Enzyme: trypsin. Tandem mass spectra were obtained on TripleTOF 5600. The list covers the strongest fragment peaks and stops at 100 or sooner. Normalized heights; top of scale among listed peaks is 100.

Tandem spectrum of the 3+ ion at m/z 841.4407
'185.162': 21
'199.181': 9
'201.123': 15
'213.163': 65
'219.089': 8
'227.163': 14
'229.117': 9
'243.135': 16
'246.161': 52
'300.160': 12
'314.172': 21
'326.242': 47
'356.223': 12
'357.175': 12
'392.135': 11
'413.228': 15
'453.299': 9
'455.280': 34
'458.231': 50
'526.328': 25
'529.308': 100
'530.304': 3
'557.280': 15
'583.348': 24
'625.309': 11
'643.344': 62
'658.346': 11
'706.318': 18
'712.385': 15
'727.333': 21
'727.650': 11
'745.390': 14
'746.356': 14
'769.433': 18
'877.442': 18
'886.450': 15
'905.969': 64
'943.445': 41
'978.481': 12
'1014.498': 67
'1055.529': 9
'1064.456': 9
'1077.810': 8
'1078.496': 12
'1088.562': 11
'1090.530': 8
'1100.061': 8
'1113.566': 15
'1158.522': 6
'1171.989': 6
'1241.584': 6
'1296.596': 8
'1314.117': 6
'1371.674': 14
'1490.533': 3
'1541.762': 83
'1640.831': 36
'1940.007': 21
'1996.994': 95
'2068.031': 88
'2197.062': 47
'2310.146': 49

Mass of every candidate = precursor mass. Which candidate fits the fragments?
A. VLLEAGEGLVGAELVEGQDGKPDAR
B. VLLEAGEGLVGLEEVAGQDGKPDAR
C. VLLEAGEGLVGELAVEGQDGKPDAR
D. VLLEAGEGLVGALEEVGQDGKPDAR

Answer: B
Counting the matched b and y ions gives 20 for A, 24 for B, 20 for C and 20 for D.

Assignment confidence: near certain, 99%
Fragment matches: y2 246.161 | y4 458.231 | y6 643.344 | y8 886.450 | y9 943.445 | y10 1014.498 | y11 1113.566 | y11^2 557.280 | y13 1371.674 | y15 1541.762 | y16 1640.831 | y17^2 877.442 | y18^2 905.969 | y19 1940.007 | y20 1996.994 | y21 2068.031 | y22 2197.062 | y23 2310.146 | b2 213.163 | b3 326.242 | b4 455.280 | b5 526.328 | b6 583.348 | b7 712.385 | y22-NH3^2 1090.530 | a2 185.162 | EV-CO internal 201.123 | EV internal 229.117 | LE internal 243.135 | LEA internal 314.172 | GEGL internal 357.175